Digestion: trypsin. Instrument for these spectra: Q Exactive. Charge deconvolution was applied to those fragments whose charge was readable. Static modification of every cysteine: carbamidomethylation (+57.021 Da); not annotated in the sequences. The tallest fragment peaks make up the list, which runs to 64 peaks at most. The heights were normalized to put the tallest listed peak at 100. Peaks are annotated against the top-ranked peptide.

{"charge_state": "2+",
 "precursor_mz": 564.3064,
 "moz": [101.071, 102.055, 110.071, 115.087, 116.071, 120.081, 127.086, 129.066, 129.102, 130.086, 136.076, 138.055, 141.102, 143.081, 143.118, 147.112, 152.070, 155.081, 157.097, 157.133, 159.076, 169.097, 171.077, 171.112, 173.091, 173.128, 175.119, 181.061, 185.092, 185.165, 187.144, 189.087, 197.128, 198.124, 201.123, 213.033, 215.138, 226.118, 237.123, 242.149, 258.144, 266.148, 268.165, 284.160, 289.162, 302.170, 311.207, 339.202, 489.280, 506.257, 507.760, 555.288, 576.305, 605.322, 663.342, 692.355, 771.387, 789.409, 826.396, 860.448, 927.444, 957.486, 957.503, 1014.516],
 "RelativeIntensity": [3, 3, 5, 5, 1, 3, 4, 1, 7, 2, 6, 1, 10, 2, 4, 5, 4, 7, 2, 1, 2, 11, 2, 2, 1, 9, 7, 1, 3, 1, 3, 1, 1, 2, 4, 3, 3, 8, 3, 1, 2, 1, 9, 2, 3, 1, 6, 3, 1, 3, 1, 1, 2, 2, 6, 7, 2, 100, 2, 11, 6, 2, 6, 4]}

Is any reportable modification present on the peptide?
Nope.

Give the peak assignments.
- imm(E), 102.055
- int(GP-CO), 127.086
- int(PA-CO), 141.102
- a2, 143.118
- int(GP), 155.081
- int(PS-CO), 157.097
- int(PA), 169.097
- b2, 171.112
- y1, 175.119
- int(PS), 185.092
- int(GPA), 226.118
- int(PAP), 266.148
- b3, 268.165
- int(PSV), 284.160
- a4, 311.207
- b4, 339.202
- y4, 506.257
- y10(2+), 507.760
- y5, 605.322
- y6, 692.355
- y7, 789.409
- y8, 860.448
- y9, 957.503
- y10, 1014.516

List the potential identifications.
LGPAPSVETTR (confident, 99%)